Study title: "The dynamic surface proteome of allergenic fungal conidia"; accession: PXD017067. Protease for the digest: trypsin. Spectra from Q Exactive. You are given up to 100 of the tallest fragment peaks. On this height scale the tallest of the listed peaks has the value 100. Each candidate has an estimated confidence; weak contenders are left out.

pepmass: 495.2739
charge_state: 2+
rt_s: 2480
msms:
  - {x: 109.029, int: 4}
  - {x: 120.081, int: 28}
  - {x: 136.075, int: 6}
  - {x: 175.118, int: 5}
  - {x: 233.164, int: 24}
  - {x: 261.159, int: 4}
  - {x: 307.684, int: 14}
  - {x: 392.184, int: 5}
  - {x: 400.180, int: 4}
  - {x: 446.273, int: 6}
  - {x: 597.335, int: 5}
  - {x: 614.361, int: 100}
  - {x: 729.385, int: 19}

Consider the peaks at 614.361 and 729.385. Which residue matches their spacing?
Gap: 115.024 | Match: aspartate (D) | Residue mass: 115.027

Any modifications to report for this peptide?
No, there is none to report.

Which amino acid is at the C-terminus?
R, that is, arginine.

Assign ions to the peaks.
120.081	immonium F
175.118	y(1)
233.164	a(2)
261.159	b(2)
307.684	y(6)++
446.273	y(4)
597.335	y(6)-NH3
614.361	y(6)
729.385	y(7)

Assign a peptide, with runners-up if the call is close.
  IFDPASLAR - 0.99

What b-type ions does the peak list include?
b2.

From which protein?
Alpha-1,2-mannosidase family protein, putative (AFUA_1G10790, Q4WT26, Aspergillus fumigatus), residues 381 to 389.

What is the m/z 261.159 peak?
Ion b(2) is the peak at m/z 261.159: the first 2 residues (IF), charge 1+.

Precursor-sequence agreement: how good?
Against the calculated m/z of 495.2744, the error is -0.9 ppm.